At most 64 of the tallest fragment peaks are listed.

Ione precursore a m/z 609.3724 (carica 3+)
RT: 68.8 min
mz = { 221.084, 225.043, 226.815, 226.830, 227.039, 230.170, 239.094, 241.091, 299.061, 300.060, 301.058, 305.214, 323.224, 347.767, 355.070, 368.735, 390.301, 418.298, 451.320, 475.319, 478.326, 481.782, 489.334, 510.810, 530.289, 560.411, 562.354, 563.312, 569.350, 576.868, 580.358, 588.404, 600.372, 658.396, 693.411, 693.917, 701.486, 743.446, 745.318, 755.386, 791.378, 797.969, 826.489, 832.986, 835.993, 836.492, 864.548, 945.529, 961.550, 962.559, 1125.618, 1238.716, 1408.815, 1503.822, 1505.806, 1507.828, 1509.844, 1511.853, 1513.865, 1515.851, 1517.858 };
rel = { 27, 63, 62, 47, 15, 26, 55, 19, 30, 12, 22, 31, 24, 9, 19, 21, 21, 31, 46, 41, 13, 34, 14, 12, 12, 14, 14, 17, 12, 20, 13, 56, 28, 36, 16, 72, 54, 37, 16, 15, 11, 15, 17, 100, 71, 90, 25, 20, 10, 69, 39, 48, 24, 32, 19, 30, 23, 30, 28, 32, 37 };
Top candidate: [TMTpro]-LGILYPEK[TMTpro]ER
ID confidence: very high
Lower-ranked matches: none close
Elemental formula: C72[13C]14H142N16[15N]4O22
Precursor mass error: -0.3 ppm
Explained intensity: 30%
Bonds covered: 7 of 9
Source protein: Ribosomal RNA large subunit methyltransferase K/L-like methyltransferase domain-containing protein (Bd2362, Q6MKM6)
Species: Bdellovibrio bacteriovorus
Measured neutral mass: 1825.095 Da
Order not shown by the fragments: P6-E7, K8-E9
Identified fragments:
305.214 tag ion
368.735 y3++
390.301 a1+
418.298 b1+
475.319 b2+
481.782 y5++
560.411 a3+
563.312 y6++
588.404 b3+
701.486 b4+
826.489 b9++
864.548 b5+
945.529 y5-NH3+
962.559 y5+
1125.618 y6+
1238.716 y7+
1408.815 y9+

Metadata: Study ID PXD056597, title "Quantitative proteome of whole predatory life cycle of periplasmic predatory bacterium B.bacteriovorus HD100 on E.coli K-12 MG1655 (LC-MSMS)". The biological source of the sample is Bdellovibrio bacteriovorus HD100. The sample: strain: HD100 and K-12 MG1655; material: cell pellet; genotype: wild type; medium: Ca/HEPES buffer. Proteolysis was carried out with trypsin. Acquisition instrument: Orbitrap Fusion Lumos.